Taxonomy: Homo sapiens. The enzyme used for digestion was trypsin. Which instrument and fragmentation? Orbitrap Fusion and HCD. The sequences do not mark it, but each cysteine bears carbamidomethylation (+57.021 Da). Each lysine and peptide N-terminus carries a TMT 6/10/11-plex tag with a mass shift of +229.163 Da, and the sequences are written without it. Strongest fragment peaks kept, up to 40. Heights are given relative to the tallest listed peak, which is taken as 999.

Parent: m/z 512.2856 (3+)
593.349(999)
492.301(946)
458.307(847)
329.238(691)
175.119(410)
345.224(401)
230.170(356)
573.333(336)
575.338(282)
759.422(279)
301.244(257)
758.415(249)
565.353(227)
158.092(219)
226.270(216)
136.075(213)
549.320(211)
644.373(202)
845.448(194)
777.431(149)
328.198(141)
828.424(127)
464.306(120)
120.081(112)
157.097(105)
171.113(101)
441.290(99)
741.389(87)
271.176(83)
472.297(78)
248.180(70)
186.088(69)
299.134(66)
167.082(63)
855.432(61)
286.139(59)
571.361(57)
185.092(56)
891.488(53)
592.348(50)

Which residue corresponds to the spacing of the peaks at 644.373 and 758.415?
Spacing 114.042 -> asparagine (N), residue mass 114.043.

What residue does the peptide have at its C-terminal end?
Arginine, i.e. R.

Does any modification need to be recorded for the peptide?
No modifications to list.

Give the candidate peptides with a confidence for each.
- VYTPSNADIGLR (99%)

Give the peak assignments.
  175.12 y_1
  345.22 y_3
  458.31 y_4
  573.33 y_5
  644.37 y_6
  758.42 y_7
  845.45 y_8
  329.24 b_1
  492.30 b_2
  593.35 b_3
  777.43 b_5
  158.09 y_1-17
  271.18 y_2-17
  328.20 y_3-17
  741.39 y_7-17
  828.42 y_8-17
  575.34 b_3-18
  759.42 b_5-18
  301.24 a_1
  464.31 a_2
  565.35 a_3
  157.10 internal-PS-28
  167.08 internal-PS-18
  171.11 internal-IG
  185.09 internal-PS
  186.09 internal-NA
  286.14 internal-TPS
  299.13 internal-PSN
  136.08 Imm-Y
  230.17 tag ion

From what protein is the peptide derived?
2',5'-phosphodiesterase 12 (PDE12, Q6L8Q7), residues 234 to 245.

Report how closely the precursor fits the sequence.
The theoretical value, m/z 512.2857, yields a relative error of -0.3 ppm.

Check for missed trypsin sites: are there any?
Missed sites: 0.

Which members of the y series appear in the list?
y1, y3, y4, y5, y6, y7 and y8.